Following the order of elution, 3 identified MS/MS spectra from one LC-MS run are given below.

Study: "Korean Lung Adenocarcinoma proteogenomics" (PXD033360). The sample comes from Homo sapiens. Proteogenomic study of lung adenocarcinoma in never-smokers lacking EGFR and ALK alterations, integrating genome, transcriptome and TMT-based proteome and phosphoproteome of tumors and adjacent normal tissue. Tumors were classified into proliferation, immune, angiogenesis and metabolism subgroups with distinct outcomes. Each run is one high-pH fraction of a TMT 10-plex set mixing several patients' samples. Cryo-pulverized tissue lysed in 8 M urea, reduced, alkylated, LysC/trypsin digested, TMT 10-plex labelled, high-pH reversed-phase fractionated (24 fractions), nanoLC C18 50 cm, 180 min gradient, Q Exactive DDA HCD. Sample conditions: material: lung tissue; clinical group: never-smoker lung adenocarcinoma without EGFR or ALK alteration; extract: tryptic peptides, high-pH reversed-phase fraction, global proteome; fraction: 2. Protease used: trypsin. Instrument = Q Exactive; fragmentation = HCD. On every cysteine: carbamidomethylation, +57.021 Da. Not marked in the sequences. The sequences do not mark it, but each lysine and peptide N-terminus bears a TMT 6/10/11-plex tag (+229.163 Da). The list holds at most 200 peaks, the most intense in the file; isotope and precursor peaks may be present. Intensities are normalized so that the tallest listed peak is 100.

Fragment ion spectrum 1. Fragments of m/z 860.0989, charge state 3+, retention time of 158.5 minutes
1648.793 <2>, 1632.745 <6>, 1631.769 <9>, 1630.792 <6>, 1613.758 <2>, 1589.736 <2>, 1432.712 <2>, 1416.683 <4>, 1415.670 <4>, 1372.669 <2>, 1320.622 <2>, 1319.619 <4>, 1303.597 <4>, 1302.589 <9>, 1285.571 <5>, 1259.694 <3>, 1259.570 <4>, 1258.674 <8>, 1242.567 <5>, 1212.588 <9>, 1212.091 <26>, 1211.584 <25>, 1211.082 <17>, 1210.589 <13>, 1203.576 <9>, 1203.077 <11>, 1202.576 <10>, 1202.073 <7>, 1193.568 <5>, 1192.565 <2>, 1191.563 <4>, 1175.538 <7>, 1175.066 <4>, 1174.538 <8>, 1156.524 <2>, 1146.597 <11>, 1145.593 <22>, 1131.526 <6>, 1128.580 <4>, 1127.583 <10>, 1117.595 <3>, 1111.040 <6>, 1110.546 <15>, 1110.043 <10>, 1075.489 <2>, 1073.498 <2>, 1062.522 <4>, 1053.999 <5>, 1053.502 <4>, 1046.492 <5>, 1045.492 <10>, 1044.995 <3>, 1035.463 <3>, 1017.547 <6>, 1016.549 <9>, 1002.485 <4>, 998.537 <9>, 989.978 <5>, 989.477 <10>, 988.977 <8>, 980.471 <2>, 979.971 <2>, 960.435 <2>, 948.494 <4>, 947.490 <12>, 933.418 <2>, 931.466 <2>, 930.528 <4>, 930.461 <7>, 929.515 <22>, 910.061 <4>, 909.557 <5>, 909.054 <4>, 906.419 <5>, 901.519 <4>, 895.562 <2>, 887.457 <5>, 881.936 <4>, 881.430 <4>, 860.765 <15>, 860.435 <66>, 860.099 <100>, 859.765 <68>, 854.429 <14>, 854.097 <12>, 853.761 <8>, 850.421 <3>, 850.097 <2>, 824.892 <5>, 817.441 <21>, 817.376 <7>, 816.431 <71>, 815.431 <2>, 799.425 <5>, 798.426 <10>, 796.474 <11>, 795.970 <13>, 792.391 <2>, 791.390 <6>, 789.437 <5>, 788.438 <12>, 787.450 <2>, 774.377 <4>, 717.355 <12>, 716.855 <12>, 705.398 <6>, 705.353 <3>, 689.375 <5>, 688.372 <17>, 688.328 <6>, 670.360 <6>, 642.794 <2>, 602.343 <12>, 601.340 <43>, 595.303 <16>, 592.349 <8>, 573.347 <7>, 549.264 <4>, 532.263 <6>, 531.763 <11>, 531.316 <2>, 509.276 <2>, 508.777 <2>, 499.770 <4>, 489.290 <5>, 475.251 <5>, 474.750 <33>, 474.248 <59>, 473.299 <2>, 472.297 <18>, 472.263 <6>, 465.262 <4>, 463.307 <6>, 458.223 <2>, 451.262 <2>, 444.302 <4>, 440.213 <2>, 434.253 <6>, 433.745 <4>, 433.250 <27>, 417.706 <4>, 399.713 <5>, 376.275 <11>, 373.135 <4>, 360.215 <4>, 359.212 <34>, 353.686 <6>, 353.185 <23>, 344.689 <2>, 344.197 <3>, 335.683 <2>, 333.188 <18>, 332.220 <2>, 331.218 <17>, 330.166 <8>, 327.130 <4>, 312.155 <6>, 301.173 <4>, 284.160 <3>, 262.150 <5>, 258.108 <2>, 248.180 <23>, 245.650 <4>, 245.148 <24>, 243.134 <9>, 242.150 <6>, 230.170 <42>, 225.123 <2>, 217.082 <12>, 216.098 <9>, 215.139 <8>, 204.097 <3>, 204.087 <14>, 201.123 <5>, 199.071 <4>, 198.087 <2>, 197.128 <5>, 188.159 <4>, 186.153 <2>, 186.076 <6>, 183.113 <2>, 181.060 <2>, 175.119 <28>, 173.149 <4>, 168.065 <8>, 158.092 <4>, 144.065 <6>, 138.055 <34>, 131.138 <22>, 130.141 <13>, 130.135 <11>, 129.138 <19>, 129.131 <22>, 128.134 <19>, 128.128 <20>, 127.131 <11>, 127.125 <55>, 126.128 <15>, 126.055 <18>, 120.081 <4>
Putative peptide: ELESQISELQEDLESERASR at M+1
Posterior probability: 0.99
Calculated monoisotopic mass: 2576.2769 Da
Matched intensity: 73%
Assignments: parent 3+ M+1 (860.099), b5 (816.431), parent 3+ (859.765), parent 3+ M+2 (860.435), y8 2+ (474.248), tag reporter (127.125), b3 (601.340), intact tag (230.170), b1 (359.212), y8 2+ M+1 (474.750), y1 (175.119), y4 2+ (245.148), y6 2+ (353.185), tag reporter (129.131), b6 (929.515), b8 (1145.593), tag reporter (131.138), b5 M+1 (817.441), tag reporter (128.128), tag reporter (128.134), tag reporter (129.138), b2 (472.297), y3 (333.188), a1 (331.218), b4 (688.372), parent 3+ M+3 (860.765), y19 2+ M+1 (1110.546), tag reporter (126.128), parent-H2O 3+ M+2 (854.429), tag reporter (130.141), internal ES (217.082), b3 M+1 (602.343), y12 2+ (716.855), y8 (947.490), a5 (788.438), y12 2+ M+1 (717.355), parent-H2O 3+ M+1 (854.097), b8 M+1 (1146.597), tag reporter (130.135), tag reporter (127.131), y9 2+ (531.763), y19 2+ (1110.043), b8-H2O (1127.583), b5-H2O (798.426), y9-NH3 (1045.492), y17 2+ M+1 (989.477), b7 (1016.549), internal LE (243.134), internal SQ (216.098), y11-NH3 (1302.589), b7-H2O (998.537), y10-NH3 (1174.538), y17 2+ (988.977), internal LES (330.166), internal LE-CO (215.139), parent-H2O 3+ (853.761), b9 (1258.674), y10-NH3 M+1 (1175.538), y7-NH3 (817.376), a3 (573.347), y8-NH3 (930.461), b12 (1630.792), y4-NH3 (472.263), b4-H2O (670.360), internal LES-H2O (312.155), y6 2+ M+1 (353.686), y19 2+ M+2 (1111.040), b7 M+1 (1017.547), internal QI (242.150), y9 2+ M+1 (532.263), internal IS (201.123), y18 2+ M+1 (1053.999), y9-NH3 M+1 (1046.492), y17 2+ M+2 (989.978), y2 (262.150), b4 M+1 (689.375), b19-NH3 2+ (1193.568), y8 2+ M+2 (475.251), y4 (489.290), b5-H2O M+1 (799.425), y14 2+ (824.892), a5 M+1 (789.437), y7 2+ (417.706), b1 M+1 (360.215), y1-NH3 (158.092), b8-H2O M+1 (1128.580), a2 (444.302), y12-NH3 M+1 (1416.683), internal ES-H2O (199.071), y9 (1062.522), y10 (1191.563), y12-NH3 (1415.670), y8 M+1 (948.494), a6 (901.519), y11-NH3 M+1 (1303.597), y15 2+ (881.430), y11 (1319.619), internal QED (373.135), y4 2+ M+1 (245.650), y15 2+ M+1 (881.936), y18 2+ (1053.502), a8 (1117.595), y18-NH3 2+ (1044.995), internal SQ-H2O (198.087), y11 M+1 (1320.622), y12 (1432.712), y17-H2O 2+ (979.971), y8-NH3 M+1 (931.466), internal LESQ (458.223), internal IS-H2O (183.113), y17-H2O 2+ M+1 (980.471), internal QE (258.108), internal LE-H2O (225.123), b2 M+1 (473.299), a1 M+1 (332.220), y10 M+1 (1192.565)

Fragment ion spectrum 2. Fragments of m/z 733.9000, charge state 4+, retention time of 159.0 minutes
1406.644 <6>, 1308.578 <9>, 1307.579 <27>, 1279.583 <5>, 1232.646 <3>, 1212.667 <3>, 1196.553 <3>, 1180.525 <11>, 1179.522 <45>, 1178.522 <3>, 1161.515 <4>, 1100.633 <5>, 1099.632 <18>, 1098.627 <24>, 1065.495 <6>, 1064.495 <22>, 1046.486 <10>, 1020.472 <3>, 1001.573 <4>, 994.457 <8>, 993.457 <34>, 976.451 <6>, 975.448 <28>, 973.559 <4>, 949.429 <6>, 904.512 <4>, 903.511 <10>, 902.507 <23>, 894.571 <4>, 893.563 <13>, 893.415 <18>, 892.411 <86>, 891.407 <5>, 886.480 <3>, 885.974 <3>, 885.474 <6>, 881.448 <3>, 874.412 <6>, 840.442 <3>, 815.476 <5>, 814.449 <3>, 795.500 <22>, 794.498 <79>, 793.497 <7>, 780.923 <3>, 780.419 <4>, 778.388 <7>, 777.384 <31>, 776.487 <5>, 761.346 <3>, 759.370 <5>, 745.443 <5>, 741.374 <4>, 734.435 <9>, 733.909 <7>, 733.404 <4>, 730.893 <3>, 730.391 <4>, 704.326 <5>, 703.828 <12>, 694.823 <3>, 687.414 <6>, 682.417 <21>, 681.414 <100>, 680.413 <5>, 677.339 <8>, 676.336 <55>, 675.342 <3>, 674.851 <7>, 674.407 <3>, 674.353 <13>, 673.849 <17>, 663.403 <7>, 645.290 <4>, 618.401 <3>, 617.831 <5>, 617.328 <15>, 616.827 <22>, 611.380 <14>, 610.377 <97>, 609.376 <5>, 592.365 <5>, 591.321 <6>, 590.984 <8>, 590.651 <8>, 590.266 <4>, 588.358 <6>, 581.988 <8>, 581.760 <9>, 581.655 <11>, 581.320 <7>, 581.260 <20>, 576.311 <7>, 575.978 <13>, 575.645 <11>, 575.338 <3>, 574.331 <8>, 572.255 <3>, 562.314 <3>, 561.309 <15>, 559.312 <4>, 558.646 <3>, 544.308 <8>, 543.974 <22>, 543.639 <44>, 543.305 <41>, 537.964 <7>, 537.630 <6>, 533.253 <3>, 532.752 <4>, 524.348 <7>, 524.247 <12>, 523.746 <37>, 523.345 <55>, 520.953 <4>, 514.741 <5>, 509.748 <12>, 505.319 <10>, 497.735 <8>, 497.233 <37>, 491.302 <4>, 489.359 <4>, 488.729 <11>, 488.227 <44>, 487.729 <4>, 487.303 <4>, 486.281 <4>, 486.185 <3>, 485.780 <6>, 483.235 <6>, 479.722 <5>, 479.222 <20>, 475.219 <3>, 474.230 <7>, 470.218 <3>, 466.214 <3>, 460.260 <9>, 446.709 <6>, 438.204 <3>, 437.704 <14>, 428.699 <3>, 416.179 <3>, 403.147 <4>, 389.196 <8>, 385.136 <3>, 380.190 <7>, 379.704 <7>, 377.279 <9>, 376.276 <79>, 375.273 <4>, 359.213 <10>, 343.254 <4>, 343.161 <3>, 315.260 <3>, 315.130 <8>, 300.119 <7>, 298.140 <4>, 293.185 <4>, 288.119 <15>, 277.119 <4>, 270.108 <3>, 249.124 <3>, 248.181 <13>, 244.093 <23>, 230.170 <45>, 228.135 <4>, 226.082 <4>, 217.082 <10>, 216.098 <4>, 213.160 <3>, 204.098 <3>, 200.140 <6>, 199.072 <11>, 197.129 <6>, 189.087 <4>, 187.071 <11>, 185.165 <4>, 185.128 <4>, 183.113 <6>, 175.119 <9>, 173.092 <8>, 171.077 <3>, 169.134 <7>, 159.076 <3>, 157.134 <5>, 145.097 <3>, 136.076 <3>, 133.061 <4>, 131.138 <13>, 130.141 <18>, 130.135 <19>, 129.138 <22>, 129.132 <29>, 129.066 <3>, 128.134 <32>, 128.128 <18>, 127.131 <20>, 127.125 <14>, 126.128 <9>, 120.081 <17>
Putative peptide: NREEVIFDNLM[+15.9949]LNPVSQLSQAIR at M+1
Posterior probability: 0.85
Calculated monoisotopic mass: 2930.5487 Da
Matched intensity: 21%
Assignments: intact tag (230.170), tag reporter (128.134), tag reporter (129.132), y10 (1098.627), y8 (902.507), b8 2+ (616.827), tag reporter (129.138), tag reporter (127.131), tag reporter (130.135), tag reporter (128.128), y10 M+1 (1099.632), tag reporter (130.141), immonium F (120.081), b9 2+ (673.849), b8 2+ M+1 (617.328), tag reporter (127.125), tag reporter (131.138), b9 2+ M+1 (674.353), y8 M+1 (903.511), tag reporter (126.128), y1 (175.119), y5 (574.331), b4 2+ (379.704), b9 2+ M+2 (674.851), y8-NH3 (885.474), y6 (687.414), b6 2+ (485.780), b8 2+ M+2 (617.831), y7 (815.476), y10 M+2 (1100.633), y8 M+2 (904.512), y9 (1001.573), b10 2+ (730.391), b7 2+ (559.312), b4-NH3 (741.374), b6 2+ M+1 (486.281), y4 (487.303), y5 M+1 (575.338), b10 2+ M+1 (730.893), y11 (1212.667), y8-NH3 M+1 (886.480), b8 (1232.646), b5-NH3 (840.442)

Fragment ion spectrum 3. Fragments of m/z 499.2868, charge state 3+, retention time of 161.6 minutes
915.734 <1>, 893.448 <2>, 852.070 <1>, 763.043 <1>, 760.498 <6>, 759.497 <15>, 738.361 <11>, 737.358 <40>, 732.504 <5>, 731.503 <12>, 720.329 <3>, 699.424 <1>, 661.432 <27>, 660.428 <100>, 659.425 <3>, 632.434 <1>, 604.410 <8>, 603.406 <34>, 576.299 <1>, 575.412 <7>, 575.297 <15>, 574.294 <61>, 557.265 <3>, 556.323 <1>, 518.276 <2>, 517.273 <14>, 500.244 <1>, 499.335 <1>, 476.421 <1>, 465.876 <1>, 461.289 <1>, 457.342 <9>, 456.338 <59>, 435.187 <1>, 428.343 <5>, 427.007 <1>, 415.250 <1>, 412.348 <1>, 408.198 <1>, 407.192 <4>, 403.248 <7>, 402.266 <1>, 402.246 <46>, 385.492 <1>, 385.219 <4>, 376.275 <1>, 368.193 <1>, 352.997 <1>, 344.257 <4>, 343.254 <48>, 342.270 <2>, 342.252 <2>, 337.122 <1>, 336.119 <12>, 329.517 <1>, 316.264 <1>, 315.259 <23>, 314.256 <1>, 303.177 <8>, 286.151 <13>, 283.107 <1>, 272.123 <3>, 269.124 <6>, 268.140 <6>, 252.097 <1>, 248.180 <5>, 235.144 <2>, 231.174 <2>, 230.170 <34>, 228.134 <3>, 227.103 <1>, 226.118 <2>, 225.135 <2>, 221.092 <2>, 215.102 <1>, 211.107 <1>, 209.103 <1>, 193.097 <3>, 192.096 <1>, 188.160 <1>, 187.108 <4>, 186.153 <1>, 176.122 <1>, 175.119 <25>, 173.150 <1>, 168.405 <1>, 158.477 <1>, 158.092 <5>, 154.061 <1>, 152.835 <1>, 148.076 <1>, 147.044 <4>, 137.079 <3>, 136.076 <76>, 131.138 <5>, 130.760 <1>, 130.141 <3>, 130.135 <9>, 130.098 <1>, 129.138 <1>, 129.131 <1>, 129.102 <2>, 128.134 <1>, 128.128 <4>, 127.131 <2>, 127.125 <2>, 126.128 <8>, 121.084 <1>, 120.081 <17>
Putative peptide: ILFGVYGDVQR
Posterior probability: 0.99
Calculated monoisotopic mass: 1494.8398 Da
Mass error: -0.8 ppm
Matched intensity: 92%
Peptide ends: one end was not made by the enzyme
Assignments: b4 (660.428), immonium Y (136.076), y5 (574.294), b2 (456.338), b1 (343.254), y3 (402.246), y6 (737.358), b3 (603.406), intact tag (230.170), b4 M+1 (661.432), y1 (175.119), a1 (315.259), immonium F (120.081), b5 (759.497), y5 M+1 (575.297), y4 (517.273), y2-NH3 (286.151), a5 (731.503), internal YGD (336.119), y6 M+1 (738.361), b2 M+1 (457.342), tag reporter (130.135), b3 M+1 (604.410), y2 (303.177), tag reporter (126.128), a3 (575.412), y3 M+1 (403.248), b5 M+1 (760.498), y1-NH3 (158.092), a2 (428.343), tag reporter (131.138), a5 M+1 (732.504), internal DV-CO (187.108), tag reporter (128.128), b1 M+1 (344.257), y3-NH3 (385.219), internal GDV (272.123), immonium Y M+1 (137.079), internal YG-CO (193.097), internal VQ (228.134), tag reporter (130.141), y5-NH3 (557.265), y6-NH3 (720.329), y4 M+1 (518.276), tag reporter (127.125), internal YG (221.092), y8 (893.448), tag reporter (127.131), intact tag M+1 (231.174), a4 (632.434), internal VYGD (435.187), tag reporter (129.131), tag reporter (128.134), internal YGD M+1 (337.122), y5 M+2 (576.299), a1 M+1 (316.264), internal DV (215.102), tag reporter (129.138), immonium F M+1 (121.084), y1 M+1 (176.122)